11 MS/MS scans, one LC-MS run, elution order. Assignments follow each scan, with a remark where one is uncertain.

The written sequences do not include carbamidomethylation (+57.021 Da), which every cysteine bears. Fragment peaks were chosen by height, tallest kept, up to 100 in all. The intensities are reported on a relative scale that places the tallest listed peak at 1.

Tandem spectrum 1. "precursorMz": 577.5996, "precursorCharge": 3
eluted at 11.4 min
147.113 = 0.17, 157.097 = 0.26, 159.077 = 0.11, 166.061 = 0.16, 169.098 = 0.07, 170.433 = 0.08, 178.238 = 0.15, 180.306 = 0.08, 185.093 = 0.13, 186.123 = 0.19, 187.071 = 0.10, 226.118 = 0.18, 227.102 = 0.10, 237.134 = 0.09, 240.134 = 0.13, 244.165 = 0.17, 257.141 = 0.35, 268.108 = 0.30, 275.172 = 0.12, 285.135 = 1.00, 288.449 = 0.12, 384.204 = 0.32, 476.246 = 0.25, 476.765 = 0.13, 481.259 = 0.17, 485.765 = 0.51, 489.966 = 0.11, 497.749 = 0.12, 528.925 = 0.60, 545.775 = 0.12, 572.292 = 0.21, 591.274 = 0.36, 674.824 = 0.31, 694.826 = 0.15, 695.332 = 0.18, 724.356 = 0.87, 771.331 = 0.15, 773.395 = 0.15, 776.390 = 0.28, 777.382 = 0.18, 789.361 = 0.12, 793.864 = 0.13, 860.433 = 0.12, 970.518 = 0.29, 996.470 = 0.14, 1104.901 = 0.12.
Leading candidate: unassigned

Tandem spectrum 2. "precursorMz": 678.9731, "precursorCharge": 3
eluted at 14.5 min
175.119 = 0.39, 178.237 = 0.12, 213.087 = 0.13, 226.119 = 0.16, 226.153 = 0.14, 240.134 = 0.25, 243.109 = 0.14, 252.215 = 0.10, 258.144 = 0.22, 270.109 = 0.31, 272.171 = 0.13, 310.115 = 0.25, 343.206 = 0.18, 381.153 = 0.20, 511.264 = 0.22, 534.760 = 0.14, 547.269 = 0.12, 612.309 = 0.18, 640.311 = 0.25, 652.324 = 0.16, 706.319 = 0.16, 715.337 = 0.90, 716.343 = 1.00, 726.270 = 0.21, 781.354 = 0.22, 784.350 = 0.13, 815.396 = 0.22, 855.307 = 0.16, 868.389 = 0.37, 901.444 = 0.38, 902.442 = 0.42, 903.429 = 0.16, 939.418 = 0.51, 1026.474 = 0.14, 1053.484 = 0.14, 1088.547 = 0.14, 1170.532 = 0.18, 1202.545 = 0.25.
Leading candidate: DGHATDEEKLASTSSCAQK
Posterior probability: 90%
Elemental formula: C80H131N25O35S
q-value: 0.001
Taxon: Mus musculus
Marked peaks: y7 at 781.354 | y8 at 868.389 | y9 at 939.418 | b3 at 310.115 | b4 at 381.153 | b7 at 726.270 | b8 at 855.307 | y2-NH3 at 258.144

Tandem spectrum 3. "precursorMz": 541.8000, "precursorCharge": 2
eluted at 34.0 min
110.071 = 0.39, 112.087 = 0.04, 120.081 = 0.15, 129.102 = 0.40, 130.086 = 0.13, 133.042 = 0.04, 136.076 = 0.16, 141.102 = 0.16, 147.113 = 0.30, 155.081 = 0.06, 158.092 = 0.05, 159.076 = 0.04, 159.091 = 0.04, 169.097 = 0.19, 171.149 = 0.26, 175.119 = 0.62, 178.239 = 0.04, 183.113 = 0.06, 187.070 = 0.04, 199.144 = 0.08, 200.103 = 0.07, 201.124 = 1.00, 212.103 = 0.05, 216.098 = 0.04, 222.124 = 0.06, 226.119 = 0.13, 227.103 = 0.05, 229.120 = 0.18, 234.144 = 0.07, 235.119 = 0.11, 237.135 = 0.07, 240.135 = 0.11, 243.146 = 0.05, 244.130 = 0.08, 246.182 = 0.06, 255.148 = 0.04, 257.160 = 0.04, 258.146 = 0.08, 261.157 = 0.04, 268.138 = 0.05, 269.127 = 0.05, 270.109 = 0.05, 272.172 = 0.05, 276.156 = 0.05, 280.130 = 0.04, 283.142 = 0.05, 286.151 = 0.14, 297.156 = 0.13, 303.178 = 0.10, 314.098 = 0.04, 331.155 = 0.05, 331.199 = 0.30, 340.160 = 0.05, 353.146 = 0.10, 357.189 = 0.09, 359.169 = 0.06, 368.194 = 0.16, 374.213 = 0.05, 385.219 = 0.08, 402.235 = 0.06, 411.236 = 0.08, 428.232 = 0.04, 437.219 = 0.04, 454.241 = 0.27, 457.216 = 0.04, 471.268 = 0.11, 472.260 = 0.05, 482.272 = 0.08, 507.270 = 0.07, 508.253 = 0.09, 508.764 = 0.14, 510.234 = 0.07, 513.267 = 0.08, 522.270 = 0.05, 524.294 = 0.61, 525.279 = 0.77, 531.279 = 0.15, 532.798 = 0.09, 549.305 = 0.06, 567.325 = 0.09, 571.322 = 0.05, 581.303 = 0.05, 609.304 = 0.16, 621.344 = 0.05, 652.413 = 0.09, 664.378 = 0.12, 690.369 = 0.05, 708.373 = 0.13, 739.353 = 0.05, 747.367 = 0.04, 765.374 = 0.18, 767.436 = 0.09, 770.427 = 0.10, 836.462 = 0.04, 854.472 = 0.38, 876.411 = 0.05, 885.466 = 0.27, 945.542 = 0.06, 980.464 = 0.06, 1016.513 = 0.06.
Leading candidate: DLSDGIHVVK
Posterior probability: 60%
Marked peaks: y1 at 147.113 | y2 at 246.182 | y6 at 652.413 | y7 at 767.436 | y8 at 854.472 | b2 at 229.120 | y1-H2O at 129.102 | y1-NH3 at 130.086 | y8-H2O at 836.462 | a2 at 201.124 | parent-H2O^2+ at 532.798 | immonium H at 110.071

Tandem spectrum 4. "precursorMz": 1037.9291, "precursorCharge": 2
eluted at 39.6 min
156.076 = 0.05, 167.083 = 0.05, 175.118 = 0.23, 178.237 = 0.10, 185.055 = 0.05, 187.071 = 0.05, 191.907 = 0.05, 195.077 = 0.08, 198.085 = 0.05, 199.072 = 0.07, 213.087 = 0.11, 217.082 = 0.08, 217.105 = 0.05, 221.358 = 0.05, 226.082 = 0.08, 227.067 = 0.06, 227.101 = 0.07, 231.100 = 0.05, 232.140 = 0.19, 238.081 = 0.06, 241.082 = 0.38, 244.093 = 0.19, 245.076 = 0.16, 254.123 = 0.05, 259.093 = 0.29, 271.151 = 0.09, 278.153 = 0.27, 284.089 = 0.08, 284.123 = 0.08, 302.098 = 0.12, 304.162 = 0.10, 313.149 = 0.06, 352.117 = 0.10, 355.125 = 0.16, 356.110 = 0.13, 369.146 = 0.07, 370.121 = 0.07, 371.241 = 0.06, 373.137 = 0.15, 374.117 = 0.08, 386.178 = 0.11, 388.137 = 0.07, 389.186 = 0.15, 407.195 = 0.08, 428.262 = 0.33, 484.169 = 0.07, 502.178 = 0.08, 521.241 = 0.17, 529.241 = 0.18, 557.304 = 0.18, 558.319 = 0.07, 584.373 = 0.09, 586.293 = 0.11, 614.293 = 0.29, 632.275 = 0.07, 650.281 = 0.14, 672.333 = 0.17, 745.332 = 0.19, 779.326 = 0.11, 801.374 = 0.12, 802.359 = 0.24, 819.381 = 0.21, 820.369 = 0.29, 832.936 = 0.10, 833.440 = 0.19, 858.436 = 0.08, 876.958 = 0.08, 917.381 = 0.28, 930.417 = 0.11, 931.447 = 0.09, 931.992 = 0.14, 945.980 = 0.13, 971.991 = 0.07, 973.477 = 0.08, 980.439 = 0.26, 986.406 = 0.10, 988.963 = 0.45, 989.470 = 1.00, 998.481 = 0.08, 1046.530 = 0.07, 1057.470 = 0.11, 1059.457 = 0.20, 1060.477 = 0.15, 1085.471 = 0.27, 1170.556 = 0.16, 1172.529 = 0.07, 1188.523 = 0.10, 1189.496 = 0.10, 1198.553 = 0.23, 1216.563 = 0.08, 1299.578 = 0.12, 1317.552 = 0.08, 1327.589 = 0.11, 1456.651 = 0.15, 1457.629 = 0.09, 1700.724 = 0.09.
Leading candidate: HFSGTDEEDQQEDPLDGR
Posterior probability: 70%
Marked peaks: y1 at 175.118 | y2 at 232.140 | y5 at 557.304 | y6 at 672.333 | y7 at 801.374 | y9^2+ at 529.241 | y10 at 1172.529

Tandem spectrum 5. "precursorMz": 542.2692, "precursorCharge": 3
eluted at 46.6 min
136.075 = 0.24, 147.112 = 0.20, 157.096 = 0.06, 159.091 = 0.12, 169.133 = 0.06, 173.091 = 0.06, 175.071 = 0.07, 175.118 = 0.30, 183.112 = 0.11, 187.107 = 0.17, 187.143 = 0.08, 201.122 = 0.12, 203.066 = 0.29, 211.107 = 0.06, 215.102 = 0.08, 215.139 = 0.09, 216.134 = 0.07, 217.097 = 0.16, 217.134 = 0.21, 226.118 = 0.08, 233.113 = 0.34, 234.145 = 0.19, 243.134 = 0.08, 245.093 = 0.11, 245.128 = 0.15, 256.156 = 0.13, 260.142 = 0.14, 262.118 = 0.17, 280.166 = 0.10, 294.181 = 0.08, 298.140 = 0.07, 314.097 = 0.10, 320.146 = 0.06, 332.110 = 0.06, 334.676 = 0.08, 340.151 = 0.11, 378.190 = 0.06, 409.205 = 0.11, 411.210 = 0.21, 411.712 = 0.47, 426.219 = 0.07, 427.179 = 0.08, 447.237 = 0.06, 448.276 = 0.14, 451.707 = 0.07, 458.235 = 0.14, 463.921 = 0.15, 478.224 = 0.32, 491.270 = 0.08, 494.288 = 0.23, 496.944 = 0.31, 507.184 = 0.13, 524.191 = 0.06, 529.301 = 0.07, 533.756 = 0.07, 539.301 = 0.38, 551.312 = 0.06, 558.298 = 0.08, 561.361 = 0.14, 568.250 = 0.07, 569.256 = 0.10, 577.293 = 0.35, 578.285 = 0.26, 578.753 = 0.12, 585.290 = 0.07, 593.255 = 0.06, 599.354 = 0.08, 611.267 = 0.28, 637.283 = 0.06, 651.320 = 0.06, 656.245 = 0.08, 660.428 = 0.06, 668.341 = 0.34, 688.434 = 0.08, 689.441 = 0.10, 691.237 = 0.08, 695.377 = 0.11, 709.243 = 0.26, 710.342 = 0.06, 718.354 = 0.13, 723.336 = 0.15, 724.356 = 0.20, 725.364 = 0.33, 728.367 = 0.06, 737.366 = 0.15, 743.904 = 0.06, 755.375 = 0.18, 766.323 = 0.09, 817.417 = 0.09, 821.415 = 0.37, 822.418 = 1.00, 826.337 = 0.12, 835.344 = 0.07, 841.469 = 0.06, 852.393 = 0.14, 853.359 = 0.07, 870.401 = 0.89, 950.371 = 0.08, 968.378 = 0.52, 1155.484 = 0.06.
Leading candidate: no peptide assigned

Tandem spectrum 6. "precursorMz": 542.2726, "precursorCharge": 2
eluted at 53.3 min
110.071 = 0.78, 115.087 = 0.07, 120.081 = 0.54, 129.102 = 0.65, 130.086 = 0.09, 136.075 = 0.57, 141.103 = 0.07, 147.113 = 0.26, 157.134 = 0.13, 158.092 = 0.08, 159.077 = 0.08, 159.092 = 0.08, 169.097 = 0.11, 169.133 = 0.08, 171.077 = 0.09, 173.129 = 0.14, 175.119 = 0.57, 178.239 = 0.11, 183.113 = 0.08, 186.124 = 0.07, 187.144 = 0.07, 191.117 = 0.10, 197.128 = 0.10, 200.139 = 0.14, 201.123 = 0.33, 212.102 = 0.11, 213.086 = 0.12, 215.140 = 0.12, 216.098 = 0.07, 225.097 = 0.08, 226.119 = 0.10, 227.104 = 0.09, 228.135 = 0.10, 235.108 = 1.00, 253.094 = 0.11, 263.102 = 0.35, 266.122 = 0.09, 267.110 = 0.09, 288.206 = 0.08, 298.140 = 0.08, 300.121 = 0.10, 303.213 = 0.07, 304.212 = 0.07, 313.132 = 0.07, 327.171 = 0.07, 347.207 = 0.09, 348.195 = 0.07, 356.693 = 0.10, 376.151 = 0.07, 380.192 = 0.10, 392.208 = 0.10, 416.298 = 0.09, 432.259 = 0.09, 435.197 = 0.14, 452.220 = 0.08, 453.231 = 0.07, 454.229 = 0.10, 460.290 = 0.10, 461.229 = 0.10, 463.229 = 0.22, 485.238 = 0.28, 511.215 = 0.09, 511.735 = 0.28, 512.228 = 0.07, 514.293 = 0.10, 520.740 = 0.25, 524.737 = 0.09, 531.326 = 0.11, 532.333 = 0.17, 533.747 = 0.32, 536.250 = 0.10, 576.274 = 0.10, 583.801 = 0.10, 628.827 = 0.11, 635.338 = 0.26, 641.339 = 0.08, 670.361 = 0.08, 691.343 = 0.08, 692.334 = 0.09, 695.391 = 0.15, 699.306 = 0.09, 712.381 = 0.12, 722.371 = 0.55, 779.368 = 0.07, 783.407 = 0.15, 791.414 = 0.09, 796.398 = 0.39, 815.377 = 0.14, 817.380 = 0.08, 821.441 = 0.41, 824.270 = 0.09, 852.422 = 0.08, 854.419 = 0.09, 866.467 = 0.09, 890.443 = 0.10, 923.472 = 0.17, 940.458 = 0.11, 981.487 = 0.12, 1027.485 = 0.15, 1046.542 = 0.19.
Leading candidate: DFVSPDYLK
Posterior probability: 75%
Marked peaks: y1 at 147.113 | y5 at 635.338 | y6 at 722.371 | y7 at 821.441 | b2 at 263.102 | y1-H2O at 129.102 | y1-NH3 at 130.086 | a2 at 235.108 | internal-SPD at 300.121 | internal-PDY at 376.151 | immonium F at 120.081 | immonium Y at 136.075

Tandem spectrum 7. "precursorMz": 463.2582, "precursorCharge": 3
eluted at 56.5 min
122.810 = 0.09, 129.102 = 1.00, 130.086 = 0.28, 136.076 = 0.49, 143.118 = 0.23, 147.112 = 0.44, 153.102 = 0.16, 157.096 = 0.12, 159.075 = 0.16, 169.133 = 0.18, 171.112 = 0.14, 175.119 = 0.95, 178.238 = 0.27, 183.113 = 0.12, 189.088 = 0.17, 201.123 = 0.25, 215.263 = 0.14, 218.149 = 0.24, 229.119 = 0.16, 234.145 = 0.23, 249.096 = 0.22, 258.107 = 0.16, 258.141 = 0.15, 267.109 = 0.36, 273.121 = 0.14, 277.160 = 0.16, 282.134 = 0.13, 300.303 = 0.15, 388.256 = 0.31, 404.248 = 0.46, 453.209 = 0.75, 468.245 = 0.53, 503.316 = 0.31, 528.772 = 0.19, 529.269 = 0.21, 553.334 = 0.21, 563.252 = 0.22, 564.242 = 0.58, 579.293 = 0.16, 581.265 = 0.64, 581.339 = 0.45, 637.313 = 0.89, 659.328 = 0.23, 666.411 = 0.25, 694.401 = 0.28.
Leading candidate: no peptide assigned

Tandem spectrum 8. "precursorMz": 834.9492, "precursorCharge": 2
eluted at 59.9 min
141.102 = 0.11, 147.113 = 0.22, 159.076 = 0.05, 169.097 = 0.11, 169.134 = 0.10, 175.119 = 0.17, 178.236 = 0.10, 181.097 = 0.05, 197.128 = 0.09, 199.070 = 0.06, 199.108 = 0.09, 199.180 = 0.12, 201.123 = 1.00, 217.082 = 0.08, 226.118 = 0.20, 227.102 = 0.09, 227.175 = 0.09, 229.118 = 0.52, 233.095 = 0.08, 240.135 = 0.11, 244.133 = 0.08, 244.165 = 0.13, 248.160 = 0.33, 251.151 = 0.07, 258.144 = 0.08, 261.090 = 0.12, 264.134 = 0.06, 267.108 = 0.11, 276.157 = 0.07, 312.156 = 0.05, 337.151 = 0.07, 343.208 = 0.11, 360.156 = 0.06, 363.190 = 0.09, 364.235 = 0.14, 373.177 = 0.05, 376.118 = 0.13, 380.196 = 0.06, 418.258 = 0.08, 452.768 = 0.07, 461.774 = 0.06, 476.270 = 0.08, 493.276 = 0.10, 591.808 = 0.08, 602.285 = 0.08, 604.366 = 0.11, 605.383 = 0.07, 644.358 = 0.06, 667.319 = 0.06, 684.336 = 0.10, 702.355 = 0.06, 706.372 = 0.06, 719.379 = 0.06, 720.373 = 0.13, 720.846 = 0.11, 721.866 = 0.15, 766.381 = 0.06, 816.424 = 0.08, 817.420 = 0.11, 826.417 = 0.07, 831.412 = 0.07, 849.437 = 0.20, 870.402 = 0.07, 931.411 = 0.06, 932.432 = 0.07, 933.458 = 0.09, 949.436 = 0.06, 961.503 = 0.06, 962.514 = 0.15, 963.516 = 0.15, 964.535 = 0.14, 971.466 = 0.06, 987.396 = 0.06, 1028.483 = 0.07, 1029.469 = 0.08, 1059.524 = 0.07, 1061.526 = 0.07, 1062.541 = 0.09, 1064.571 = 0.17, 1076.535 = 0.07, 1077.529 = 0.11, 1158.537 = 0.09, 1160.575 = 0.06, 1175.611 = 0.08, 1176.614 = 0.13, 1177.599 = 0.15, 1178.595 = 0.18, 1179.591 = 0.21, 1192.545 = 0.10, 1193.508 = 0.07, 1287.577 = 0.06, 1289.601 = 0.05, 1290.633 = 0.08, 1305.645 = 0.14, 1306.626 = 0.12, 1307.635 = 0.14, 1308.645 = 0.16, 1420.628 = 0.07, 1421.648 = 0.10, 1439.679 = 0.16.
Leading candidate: not identified
Several fragments fit a peptide of similar m/z: DIMEDTIEDKLDTK (2+, m/z 833.40): y1 at 147.113 | b2 at 229.118 | y2 at 248.160 | b3 at 360.156 | y3 at 363.190 | y4 at 476.270 | y5 at 604.366 | y10 at 1177.599

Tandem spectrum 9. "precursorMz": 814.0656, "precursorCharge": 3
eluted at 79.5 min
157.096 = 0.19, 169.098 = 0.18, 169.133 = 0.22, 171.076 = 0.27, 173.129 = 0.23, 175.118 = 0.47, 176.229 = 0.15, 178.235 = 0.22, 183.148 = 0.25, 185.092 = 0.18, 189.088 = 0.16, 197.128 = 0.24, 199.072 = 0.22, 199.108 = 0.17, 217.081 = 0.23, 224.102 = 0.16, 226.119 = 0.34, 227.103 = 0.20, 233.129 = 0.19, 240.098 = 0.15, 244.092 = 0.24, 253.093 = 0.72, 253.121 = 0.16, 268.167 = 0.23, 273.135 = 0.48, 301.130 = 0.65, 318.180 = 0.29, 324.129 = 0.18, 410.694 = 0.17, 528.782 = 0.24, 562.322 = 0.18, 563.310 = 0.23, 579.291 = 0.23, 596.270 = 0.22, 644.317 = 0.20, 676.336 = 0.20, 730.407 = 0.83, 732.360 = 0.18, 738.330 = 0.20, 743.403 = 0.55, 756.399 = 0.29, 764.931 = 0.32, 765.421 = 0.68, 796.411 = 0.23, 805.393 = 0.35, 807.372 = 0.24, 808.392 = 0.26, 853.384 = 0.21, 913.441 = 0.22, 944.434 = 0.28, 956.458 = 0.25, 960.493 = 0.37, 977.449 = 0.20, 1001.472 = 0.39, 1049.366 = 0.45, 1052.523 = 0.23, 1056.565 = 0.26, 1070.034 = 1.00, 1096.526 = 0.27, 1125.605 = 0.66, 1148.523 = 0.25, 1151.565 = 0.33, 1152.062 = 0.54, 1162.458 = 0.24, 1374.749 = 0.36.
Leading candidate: unassigned

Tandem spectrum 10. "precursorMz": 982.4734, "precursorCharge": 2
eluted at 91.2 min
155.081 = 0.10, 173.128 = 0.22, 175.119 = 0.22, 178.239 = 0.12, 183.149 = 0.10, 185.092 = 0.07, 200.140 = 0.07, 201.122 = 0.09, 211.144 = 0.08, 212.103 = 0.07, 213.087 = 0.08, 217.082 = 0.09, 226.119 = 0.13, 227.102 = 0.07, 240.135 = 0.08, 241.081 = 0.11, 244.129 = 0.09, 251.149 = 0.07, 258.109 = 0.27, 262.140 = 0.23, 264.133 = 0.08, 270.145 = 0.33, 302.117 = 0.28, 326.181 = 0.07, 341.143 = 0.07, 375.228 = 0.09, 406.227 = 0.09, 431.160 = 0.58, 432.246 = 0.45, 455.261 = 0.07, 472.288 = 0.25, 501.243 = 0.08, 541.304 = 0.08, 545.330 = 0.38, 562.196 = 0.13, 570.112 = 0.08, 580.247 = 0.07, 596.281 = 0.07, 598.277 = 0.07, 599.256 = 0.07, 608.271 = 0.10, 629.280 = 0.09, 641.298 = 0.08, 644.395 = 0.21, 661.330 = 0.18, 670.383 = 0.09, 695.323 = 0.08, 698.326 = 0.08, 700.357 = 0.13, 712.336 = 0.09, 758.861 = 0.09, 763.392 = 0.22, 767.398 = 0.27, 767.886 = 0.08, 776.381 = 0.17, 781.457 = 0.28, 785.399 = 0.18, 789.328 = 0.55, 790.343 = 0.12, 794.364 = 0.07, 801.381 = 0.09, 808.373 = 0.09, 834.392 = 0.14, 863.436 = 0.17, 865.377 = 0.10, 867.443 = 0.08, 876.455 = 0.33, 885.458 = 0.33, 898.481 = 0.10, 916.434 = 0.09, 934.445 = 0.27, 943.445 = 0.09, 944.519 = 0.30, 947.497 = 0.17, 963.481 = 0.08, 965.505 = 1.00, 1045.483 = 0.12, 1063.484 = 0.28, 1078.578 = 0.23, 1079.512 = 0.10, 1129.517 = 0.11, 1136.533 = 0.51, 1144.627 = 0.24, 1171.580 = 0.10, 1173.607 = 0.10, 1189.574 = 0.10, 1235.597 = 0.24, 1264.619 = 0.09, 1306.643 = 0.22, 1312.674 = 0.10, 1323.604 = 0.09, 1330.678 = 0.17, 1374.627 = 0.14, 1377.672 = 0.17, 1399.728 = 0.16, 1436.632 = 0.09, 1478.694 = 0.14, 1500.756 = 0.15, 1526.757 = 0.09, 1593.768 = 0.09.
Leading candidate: KLDADWVGGYSMEHLSR
Posterior probability: 55%
Marked peaks: y1 at 175.119 | y3 at 375.228 | y9 at 1079.512 | y10 at 1136.533 | y11 at 1235.597 | b8 at 885.458 | b12 at 1323.604 | b6-NH3 at 712.336 | b8-H2O at 867.443

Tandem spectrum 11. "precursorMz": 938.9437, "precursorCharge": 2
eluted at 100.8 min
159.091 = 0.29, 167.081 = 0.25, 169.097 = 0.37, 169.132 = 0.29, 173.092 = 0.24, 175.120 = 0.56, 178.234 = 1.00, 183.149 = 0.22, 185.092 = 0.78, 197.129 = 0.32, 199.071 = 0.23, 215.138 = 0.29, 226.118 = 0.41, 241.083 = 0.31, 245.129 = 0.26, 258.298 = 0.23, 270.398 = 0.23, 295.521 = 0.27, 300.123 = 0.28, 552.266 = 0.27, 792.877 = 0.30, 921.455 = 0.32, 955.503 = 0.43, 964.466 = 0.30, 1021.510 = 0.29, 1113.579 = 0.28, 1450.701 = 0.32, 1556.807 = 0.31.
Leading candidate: no peptide assigned

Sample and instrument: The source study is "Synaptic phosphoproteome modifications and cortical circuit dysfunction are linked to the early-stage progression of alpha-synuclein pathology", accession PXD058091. The sample was taken from Mus musculus. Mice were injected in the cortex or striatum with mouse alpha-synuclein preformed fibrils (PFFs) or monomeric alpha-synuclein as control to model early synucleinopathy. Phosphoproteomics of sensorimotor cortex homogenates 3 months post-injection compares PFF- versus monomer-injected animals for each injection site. Peptides were generated by digestion with trypsin. The fragmentation method was HCD, and the measurements were made on Orbitrap Fusion Lumos.